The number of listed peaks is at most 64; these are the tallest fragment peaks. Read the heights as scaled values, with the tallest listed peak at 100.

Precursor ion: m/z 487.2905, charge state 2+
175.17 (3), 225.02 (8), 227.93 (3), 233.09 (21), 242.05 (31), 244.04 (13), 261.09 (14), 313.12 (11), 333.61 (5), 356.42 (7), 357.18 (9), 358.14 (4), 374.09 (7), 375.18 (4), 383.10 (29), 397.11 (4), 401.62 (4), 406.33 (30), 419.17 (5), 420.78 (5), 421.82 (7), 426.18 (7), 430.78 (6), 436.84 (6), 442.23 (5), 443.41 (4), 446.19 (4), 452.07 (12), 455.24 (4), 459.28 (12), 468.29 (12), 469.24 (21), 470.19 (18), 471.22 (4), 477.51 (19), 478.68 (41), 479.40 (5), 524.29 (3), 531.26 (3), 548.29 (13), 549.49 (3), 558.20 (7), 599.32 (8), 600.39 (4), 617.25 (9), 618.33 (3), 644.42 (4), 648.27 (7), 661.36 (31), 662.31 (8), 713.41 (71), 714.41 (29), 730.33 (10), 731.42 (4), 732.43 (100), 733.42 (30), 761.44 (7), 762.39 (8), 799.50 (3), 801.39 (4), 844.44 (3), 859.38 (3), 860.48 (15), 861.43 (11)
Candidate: IFNEILPK, confident
Modified residues: none
Elemental formula: C47H76N10O12
Monoisotopic mass: 972.5644 Da
Precursor error: +2.1 ppm
Explained intensity: 32%
Bond coverage: 5 of 7
Source protein: DNA-directed RNA polymerase subunit beta' (rpoC, A0A7V9Z9X7)
Residues: 566-573
Taxon: Thermaerobacillus caldiproteolyticus
Observed mass: 972.566 Da
Peptide ends: one end was not made by the enzyme
Peak labels:
175.17 3 unknown
225.02 8 unknown
227.93 3 unknown
233.09 21 a2
242.05 31 unknown
244.04 13 y2
261.09 14 b2
313.12 11 unknown
333.61 5 unknown
356.42 7 unknown
357.18 9 y3
358.14 4 unknown
374.09 7 unknown
375.18 4 b3
383.10 29 unknown
397.11 4 unknown
401.62 4 unknown
406.33 30 unknown
419.17 5 unknown
420.78 5 unknown
421.82 7 unknown
426.18 7 unknown
430.78 6 unknown
436.84 6 unknown
442.23 5 unknown
443.41 4 unknown
446.19 4 unknown
452.07 12 unknown
455.24 4 unknown
459.28 12 unknown
468.29 12 unknown
469.24 21 unknown
470.19 18 unknown
471.22 4 unknown
477.51 19 unknown
478.68 41 precursor-H2O 2+
479.40 5 unknown
524.29 3 unknown
531.26 3 unknown
548.29 13 unknown
549.49 3 unknown
558.20 7 unknown
599.32 8 y5
600.39 4 y5 M+1
617.25 9 b5
618.33 3 b5 M+1
644.42 4 unknown
648.27 7 unknown
661.36 31 unknown
662.31 8 unknown
713.41 71 y6
714.41 29 y6 M+1
730.33 10 b6
731.42 4 b6 M+1
732.43 100 unknown
733.42 30 unknown
761.44 7 unknown
762.39 8 unknown
799.50 3 unknown
801.39 4 unknown
844.44 3 unknown
859.38 3 unknown
860.48 15 y7
861.43 11 unknown

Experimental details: Sample source (organism): Thermaerobacillus caldiproteolyticus. Digestion was done with trypsin. Instrument: LTQ Orbitrap Elite, CID. Low-resolution MS/MS; allow 0.5 m/z on fragment masses.